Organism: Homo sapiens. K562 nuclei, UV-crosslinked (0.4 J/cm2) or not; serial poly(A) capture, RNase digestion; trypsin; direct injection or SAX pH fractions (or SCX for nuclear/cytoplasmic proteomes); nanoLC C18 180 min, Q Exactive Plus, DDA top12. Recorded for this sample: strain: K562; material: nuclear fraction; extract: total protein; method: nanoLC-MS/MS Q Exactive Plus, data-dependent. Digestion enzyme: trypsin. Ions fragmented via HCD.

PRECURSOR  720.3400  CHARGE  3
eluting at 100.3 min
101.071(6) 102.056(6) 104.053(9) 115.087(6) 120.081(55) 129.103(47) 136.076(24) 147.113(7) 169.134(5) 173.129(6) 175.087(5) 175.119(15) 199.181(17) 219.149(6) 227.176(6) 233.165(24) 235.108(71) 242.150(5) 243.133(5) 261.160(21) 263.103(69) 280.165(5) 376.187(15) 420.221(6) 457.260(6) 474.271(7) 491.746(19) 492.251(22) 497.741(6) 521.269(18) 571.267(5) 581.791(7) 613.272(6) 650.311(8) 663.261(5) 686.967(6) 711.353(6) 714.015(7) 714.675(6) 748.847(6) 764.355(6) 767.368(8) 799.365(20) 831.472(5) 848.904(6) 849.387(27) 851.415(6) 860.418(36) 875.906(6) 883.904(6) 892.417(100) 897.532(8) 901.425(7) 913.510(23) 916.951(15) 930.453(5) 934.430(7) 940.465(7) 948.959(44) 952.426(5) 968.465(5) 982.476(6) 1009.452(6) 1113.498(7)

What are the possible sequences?
DFISVLRGM(+15.99)DGSTNETASSR
Reliability: secure, 99%
Other possibilities: n/a

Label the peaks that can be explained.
[(102.056, "Imm-E"), (104.053, "Imm-M"), (120.081, "Imm-F"), (175.119, "y1"), (233.165, "int FI-CO"), (235.108, "a2"), (261.160, "int FI"), (263.103, "b2"), (376.187, "b3"), (420.221, "y4"), (521.269, "y5"), (650.311, "y6"), (764.355, "y7"), (767.368, "y15-CH4SO²⁺"), (799.365, "y15²⁺"), (831.472, "b7"), (848.904, "y16²⁺"), (860.418, "y17-CH4SO²⁺"), (883.904, "y17-NH3²⁺"), (892.417, "y17²⁺"), (934.430, "y9-H2O"), (948.959, "y18²⁺"), (952.426, "y9"), (1009.452, "y10")]

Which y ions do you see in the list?
y1, y4, y5, y6, y7, y9, y10, y15, y16, y17 and y18.

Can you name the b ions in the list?
b2, b3 and b7.

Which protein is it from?
RRP15-like protein (RRP15, Q9Y3B9), residues 209 to 228.